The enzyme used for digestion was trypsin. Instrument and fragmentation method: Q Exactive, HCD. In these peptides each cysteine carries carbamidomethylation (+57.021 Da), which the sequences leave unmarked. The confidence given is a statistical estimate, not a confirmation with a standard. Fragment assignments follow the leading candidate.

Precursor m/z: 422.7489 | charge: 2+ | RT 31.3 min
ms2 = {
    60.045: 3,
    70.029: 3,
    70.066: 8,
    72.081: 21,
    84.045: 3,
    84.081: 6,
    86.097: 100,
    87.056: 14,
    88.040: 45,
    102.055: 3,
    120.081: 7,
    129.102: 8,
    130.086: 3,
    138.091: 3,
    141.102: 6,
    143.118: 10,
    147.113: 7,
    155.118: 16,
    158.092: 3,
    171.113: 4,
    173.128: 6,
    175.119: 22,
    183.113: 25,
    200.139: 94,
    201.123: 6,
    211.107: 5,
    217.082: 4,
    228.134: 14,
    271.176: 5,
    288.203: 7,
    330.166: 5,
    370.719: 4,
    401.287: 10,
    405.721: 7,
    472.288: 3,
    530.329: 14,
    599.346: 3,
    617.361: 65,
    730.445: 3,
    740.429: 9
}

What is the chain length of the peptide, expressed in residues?
7 residues in total.

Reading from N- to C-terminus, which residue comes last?
R, arginine.

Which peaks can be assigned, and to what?
immonium L/I	86.097
a2	200.139
y5	617.361
LS-H2O internal	183.113
y1	175.119
y4	530.329
b2	228.134
a1	87.056
y3	401.287
y2	288.203
LS-CO internal	173.128
LS internal	201.123
b2-NH3	211.107
y2-NH3	271.176
LSE internal	330.166
SE internal	217.082
y5-H2O	599.346
y6	730.445
immonium E	102.055
immonium E-H2O	84.045
y1-NH3	158.092
immonium S	60.045

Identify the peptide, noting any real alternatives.
- NLSELLR (99%)

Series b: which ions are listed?
b2.

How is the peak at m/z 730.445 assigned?
m/z 730.445 is due to y6, that is, the last 6 residues (LSELLR), charge 1+.

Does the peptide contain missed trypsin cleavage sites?
The peptide contains none.